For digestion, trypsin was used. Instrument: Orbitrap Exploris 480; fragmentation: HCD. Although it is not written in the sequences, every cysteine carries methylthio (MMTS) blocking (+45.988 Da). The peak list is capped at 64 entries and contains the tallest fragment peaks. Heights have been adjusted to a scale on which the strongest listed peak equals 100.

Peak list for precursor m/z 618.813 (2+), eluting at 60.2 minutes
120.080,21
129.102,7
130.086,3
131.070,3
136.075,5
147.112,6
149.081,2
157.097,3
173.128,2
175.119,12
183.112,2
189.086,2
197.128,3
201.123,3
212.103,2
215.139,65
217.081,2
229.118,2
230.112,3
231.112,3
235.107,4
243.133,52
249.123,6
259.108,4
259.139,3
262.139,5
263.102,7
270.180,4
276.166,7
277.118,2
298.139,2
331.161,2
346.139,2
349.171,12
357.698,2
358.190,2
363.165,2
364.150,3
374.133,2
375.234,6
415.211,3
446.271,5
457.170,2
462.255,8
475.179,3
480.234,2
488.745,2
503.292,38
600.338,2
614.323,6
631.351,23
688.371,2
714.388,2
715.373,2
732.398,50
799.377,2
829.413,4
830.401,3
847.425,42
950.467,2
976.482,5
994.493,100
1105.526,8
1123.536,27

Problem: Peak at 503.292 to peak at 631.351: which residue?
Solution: That is a gap of 128.059, so it matches glutamine (Q) (residue mass 128.059).

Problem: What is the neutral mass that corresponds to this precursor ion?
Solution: 1235.611 Da, which is the difference m/z − 1.00728 multiplied by 2.

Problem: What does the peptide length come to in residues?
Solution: Peptide length = 11 residues.

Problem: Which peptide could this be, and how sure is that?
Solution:
1. IEFDTQGAVTR, 0.99

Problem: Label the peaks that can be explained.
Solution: 175.119 -> y1; 276.166 -> y2; 375.234 -> y3; 446.271 -> y4; 503.292 -> y5; 631.351 -> y6; 732.398 -> y7; 847.425 -> y8; 994.493 -> y9; 1123.536 -> y10; 243.133 -> b2; 259.139 -> y2-NH3; 614.323 -> y6-NH3; 714.388 -> y7-H2O; 715.373 -> y7-NH3; 357.698 -> y7-H2O(2+); 358.190 -> y7-NH3(2+); 829.413 -> y8-H2O; 830.401 -> y8-NH3; 415.211 -> y8-H2O(2+); 976.482 -> y9-H2O; 488.745 -> y9-H2O(2+); 1105.526 -> y10-H2O; 215.139 -> a2; 173.128 -> int(VT-CO); 183.112 -> int(VT-H2O); 189.086 -> int(DT-CO); 201.123 -> int(VT); 212.103 -> int(TQ-H2O); 217.081 -> int(DT); 230.112 -> int(TQ); 235.107 -> int(FD-CO); 249.123 -> int(EF-CO); 259.108 -> int(EF-H2O); 263.102 -> int(FD); 277.118 -> int(EF); 346.139 -> int(FDT-H2O); 364.150 -> int(FDT); 120.080 -> imm. F

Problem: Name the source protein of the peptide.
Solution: Ribulose bisphosphate carboxylase small subunit domain-containing protein (Mp_4g06040, A0AAF6B6U5), residues 101 to 111; it is shared, with other genes numbering 1.

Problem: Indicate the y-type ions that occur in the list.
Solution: y1, y2, y3, y4, y5, y6, y7, y8, y9 and y10.

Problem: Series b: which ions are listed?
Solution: b2.

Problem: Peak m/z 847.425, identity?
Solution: m/z 847.425 corresponds to y8, i.e. the last 8 residues (DTQGAVTR), charge 1+.